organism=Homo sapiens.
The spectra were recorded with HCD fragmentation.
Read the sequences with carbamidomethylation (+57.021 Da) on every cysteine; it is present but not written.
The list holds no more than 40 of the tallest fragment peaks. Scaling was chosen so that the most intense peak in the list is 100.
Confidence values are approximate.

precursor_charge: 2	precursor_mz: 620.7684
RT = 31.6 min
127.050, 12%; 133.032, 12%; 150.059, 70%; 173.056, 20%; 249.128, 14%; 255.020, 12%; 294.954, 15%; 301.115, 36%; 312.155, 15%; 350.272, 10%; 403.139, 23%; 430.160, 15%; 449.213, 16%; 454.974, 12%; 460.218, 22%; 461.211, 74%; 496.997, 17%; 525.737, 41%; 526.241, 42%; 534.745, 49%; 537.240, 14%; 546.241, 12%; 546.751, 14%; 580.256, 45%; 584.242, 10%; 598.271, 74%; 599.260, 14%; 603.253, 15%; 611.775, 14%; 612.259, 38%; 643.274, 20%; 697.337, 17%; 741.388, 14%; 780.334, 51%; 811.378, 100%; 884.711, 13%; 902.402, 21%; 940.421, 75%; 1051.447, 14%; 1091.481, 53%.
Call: GDQENVHPDVM
Reliability: 99%
PTMs: none | Chemical formula: C50H77N15O20S | Calculated monoisotopic mass: 1239.5190 Da | Error: +2.6 ppm | Explained intensity: 78% | Bond coverage: 8 of 10 | From protein: Importin subunit beta-1 (KPNB1, Q14974) | Position in protein: 778-788 | Residues the ladder does not order: G1-D2, P8-D9
Assigned peaks:
127.050, 12% [?]; 133.032, 12% [?]; 150.059, 70% [y1]; 173.056, 20% [b2]; 249.128, 14% [y2]; 255.020, 12% [?]; 294.954, 15% [?]; 301.115, 36% [b3]; 312.155, 15% [int(PDV)]; 350.272, 10% [?]; 403.139, 23% [?]; 430.160, 15% [b4]; 449.213, 16% [int(VHPD)]; 454.974, 12% [?]; 460.218, 22% [?]; 461.211, 74% [y4]; 496.997, 17% [?]; 525.737, 41% [y9-H2O²⁺]; 526.241, 42% [y9-H2O²⁺ M+1]; 534.745, 49% [y9²⁺]; 537.240, 14% [b10-H2O²⁺]; 546.241, 12% [b10²⁺]; 546.751, 14% [?]; 580.256, 45% [y5-H2O]; 584.242, 10% [?]; 598.271, 74% [y5]; 599.260, 14% [?]; 603.253, 15% [?]; 611.775, 14% [?]; 612.259, 38% [parent-NH3²⁺]; 643.274, 20% [b6]; 697.337, 17% [y6]; 741.388, 14% [?]; 780.334, 51% [b7]; 811.378, 100% [y7]; 884.711, 13% [?]; 902.402, 21% [?]; 940.421, 75% [y8]; 1051.447, 14% [y9-NH3]; 1091.481, 53% [b10].